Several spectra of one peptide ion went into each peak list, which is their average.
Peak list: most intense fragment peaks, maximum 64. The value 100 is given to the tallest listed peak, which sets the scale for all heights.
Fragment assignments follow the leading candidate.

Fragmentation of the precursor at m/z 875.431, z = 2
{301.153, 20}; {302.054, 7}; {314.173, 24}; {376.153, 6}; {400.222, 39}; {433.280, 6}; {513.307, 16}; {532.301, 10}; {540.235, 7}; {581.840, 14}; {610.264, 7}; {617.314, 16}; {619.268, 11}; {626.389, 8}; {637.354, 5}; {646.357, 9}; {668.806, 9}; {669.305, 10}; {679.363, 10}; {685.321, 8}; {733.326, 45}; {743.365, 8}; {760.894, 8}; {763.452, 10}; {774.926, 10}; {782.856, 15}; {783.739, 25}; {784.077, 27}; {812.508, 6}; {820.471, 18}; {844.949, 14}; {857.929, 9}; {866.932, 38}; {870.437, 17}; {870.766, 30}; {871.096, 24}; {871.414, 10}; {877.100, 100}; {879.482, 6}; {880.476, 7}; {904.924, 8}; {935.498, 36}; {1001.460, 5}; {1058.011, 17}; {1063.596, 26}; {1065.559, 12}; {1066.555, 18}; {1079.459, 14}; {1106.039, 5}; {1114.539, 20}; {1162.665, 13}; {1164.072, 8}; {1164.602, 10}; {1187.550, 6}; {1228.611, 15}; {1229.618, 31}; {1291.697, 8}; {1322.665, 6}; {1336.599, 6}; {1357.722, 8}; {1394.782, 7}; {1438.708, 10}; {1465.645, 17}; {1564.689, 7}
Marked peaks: b3-18 = 376.153, y4 = 433.280, b5 = 685.321, precursor-17(2+) = 866.932, y8 = 879.482, y10 = 1065.559, y11 = 1228.611
Assignment: ETYKYADMLAMSAKK, 90%
Mods: none
Calculated mass: 1748.8477 Da
Share of listed intensity explained: 9%
Bonds covered: 4 of 14
From protein: Tryptophanase (tnaA, P0A853)
Residues: 256-270
Organism: Escherichia coli

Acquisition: Taxonomy: Escherichia coli. Peptides were fragmented with HCD.